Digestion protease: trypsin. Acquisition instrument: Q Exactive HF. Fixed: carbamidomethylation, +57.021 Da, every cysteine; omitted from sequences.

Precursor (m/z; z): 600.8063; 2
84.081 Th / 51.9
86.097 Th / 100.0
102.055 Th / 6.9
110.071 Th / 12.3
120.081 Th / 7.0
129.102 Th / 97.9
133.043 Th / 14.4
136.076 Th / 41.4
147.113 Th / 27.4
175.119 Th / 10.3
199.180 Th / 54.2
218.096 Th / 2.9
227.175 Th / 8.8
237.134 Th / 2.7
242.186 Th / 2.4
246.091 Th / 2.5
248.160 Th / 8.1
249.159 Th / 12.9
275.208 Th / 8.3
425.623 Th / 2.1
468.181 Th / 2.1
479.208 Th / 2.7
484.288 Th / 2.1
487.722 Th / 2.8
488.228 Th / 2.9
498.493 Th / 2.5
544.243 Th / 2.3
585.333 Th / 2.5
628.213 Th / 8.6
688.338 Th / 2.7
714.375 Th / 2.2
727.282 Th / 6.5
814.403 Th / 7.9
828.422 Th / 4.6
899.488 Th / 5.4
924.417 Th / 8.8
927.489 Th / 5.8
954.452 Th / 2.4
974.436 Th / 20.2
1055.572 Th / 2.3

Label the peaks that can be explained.
imm(L/I)	86.097
y1-H2O	129.102
a2	199.180
imm(K-NH3)	84.081
y1	147.113
y8	974.436
imm(C(cam))	133.043
imm(H)	110.071
b2	227.175
y2	248.160
y7	814.403
y8²⁺ M+1	488.228
y8²⁺	487.722
internal-HV	237.134
y8-NH3²⁺	479.208
y5	585.333
internal-DNTH	468.181
y4	484.288

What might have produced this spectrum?
LICDNTHVTK, probability 99%

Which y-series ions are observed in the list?
y1, y2, y4, y5, y7 and y8.

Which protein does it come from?
Lactoperoxidase (LPO, A0A452E9Y6), residues 669 to 678; number of other genes with the same peptide: 2.

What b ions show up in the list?
b2.